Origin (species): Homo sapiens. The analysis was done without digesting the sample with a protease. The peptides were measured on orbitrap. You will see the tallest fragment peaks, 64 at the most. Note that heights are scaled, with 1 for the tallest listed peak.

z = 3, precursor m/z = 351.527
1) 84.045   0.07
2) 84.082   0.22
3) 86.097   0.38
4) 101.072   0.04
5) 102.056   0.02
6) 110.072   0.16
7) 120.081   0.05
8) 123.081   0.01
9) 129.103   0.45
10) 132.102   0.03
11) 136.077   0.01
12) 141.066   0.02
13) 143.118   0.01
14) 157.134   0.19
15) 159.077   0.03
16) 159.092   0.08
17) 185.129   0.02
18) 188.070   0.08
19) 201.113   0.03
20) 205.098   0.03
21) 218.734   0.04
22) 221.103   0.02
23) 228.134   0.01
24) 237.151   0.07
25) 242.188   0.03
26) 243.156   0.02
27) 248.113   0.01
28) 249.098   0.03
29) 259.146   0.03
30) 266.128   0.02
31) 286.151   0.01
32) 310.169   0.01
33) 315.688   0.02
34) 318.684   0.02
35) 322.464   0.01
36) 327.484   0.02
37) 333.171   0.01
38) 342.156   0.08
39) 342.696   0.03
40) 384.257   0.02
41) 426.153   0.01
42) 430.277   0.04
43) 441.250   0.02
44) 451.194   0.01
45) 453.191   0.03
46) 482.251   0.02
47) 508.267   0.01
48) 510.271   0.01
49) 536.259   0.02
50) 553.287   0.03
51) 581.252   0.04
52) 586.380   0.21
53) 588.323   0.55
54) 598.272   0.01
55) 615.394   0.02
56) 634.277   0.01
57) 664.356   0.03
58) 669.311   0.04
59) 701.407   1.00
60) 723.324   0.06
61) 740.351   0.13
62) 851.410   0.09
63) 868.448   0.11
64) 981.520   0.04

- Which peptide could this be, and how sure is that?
  * ALKAAQQHW, probability 99%

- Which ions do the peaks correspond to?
  y1: 205.098
y2: 342.156
y4: 598.272
y5: 669.311
y6: 740.351
y7: 868.448
y8: 981.520
b2: 185.129
b4: 384.257
y3-NH3: 453.191
y4-NH3: 581.252
y6-NH3: 723.324
y7-NH3: 851.410
a2: 157.134
Q-NH3 immonium: 84.045
K-NH3 immonium: 84.082
L/I immonium: 86.097
Q immonium: 101.072
H immonium: 110.072
W immonium: 159.092

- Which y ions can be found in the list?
  y1, y2, y4, y5, y6, y7 and y8.

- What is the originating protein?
  Centrosomal protein of 164 kDa (CEP164, Q9UPV0), residues 1130 to 1138.